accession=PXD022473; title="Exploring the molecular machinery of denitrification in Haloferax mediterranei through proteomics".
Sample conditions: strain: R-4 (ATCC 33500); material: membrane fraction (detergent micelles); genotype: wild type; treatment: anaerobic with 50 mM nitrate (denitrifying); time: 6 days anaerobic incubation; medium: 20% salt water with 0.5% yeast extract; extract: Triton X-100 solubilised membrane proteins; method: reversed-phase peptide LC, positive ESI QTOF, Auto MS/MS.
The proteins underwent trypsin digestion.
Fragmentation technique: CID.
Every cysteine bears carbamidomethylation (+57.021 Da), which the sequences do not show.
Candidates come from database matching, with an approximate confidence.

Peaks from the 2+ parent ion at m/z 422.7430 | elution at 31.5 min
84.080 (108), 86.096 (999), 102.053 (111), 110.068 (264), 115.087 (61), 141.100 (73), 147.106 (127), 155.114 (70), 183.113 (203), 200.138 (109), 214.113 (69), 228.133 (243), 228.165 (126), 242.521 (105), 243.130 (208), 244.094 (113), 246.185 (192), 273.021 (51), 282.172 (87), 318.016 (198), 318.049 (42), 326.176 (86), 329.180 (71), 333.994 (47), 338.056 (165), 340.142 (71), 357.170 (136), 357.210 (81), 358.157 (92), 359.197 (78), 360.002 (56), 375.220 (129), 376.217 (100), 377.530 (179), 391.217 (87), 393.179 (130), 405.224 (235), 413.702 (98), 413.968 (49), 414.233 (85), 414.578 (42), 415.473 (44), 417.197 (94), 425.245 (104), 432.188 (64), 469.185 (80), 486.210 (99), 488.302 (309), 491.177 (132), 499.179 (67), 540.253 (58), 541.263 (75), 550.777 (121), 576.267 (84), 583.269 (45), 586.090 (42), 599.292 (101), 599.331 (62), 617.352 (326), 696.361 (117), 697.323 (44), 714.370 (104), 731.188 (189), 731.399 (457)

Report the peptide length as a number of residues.
7 residues in total.

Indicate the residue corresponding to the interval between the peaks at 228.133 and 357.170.
The spacing of 129.037 matches glutamate (E), whose residue mass is 129.043.

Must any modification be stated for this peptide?
No, none to report.

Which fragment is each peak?
86.096 (immonium L/I) | 731.399 (y6) | 617.352 (y5) | 488.302 (y4) | 228.133 (b2) | 246.185 (y2) | 357.170 (b3) | 375.220 (y3) | 102.053 (immonium E) | 200.138 (a2) | 84.080 (immonium K-NH3) | 714.370 (y6-NH3) | 599.292 (b5) | 414.233 (precursor-NH3++) | 357.210 (y3-H2O) | 329.180 (a3) | 340.142 (b3-NH3) | 599.331 (y5-H2O)

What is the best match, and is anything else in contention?
LNELEVK
Certainty: 98%
Other possibilities: n/a

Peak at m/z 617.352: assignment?
The peak at m/z 617.352 is y5: the last 5 residues (ELEVK), charge 1+.

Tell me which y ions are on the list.
y2, y3, y4, y5 and y6.

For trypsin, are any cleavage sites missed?
No missed sites.

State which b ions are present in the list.
b2, b3 and b5.